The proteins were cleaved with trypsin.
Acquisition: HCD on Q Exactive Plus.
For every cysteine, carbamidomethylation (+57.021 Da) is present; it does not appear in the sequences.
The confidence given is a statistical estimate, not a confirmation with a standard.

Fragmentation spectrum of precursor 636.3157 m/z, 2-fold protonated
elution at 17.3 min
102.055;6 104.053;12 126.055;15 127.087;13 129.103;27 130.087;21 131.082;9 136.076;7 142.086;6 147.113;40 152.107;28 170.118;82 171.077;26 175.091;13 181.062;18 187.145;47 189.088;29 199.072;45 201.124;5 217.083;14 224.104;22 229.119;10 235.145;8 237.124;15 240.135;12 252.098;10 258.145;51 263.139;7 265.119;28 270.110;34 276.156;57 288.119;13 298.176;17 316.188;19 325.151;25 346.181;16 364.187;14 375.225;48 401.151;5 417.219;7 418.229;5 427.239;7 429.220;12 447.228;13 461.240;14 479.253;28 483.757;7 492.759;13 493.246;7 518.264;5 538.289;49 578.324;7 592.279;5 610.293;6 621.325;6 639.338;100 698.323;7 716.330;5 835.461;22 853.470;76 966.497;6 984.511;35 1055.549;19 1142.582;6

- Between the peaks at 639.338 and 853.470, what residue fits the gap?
  That is a gap of 214.132, so it matches lysine (K) with hydroxyisobutyrylation (residue mass 214.132).

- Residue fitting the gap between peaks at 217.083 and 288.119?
  The gap amounts to 71.036; the matching residue is alanine (A) at residue mass 71.037.

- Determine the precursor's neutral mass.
  1270.617 Da, which is the difference m/z − 1.00728 multiplied by 2.

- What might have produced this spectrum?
  ESAMK[hydroxyisobutyryl]TYVEK
Confidence: 90%

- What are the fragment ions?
  a1 102.055, imm M 104.053, y1-H2O 129.103, y1-NH3 130.087, imm Y 136.076, y1 147.113, a2 189.088, b2-H2O 199.072, int VE-CO 201.124, b2 217.083, int VE 229.119, int YV-CO 235.145, int TY-CO 237.124, y2-H2O 258.145, int YV 263.139, int TY 265.119, b3-H2O 270.110, y2 276.156, b3 288.119, int K[hydroxyisobutyryl]T-H2O 298.176, int K[hydroxyisobutyryl]T 316.188, int MK[hydroxyisobutyryl] 346.181, int TYV 364.187, y3 375.225, b4-H2O 401.151, int AMK[hydroxyisobutyryl] 417.219, y6-H2O++ 418.229, y6++ 427.239, int MK[hydroxyisobutyryl]T-H2O 429.220, int MK[hydroxyisobutyryl]T 447.228, int K[hydroxyisobutyryl]TY-H2O 461.240, int K[hydroxyisobutyryl]TY 479.253, y7-H2O++ 483.757, y7++ 492.759, int AMK[hydroxyisobutyryl]T 518.264, y4 538.289, int K[hydroxyisobutyryl]TYV 578.324, int MK[hydroxyisobutyryl]TY 610.293, y5-H2O 621.325, y5 639.338, b6-H2O 716.330, y6-H2O 835.461, y6 853.470, y7-H2O 966.497, y7 984.511, y8 1055.549, y9 1142.582

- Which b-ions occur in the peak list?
  b2 and b3.